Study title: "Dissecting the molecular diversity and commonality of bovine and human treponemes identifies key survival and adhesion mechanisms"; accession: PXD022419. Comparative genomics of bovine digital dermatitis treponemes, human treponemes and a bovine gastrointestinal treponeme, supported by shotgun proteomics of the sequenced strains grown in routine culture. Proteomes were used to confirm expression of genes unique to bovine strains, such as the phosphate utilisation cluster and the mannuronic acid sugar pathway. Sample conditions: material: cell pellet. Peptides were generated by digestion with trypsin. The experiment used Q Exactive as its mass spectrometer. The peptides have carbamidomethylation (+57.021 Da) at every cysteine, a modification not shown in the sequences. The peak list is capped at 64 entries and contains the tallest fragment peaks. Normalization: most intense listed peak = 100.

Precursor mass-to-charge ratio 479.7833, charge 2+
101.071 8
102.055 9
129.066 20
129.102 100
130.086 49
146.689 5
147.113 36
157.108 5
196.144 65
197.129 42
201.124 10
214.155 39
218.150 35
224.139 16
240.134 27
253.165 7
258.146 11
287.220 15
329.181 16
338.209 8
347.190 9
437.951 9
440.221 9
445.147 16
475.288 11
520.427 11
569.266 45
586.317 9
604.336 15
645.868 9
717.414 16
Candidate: QIIEKEAK
Confidence: confident
PTMs: none
Formula: C42H75N11O14
Monoisotopic mass: 957.5495 Da
Precursor mass error: +2.7 ppm
Explained intensity: 60%
Cleavages seen: 5 of 7
Observed mass: 957.552 Da
Order not shown by the fragments: Q1-I2, I3-E4
Peak assignments:
101.071 8 a1
102.055 9 E immonium
129.066 20 ?
129.102 100 y1-H2O
130.086 49 y1-NH3
146.689 5 ?
147.113 36 y1
157.108 5 ?
196.144 65 ?
197.129 42 ?
201.124 10 y2-NH3
214.155 39 a2
218.150 35 y2
224.139 16 b2-H2O
240.134 27 internal EK-H2O
253.165 7 ?
258.146 11 internal EK
287.220 15 ?
329.181 16 y3-H2O
338.209 8 b3-NH3
347.190 9 y3
437.951 9 ?
440.221 9 ?
445.147 16 ?
475.288 11 y4
520.427 11 ?
569.266 45 ?
586.317 9 y5-H2O
604.336 15 ?
645.868 9 ?
717.414 16 y6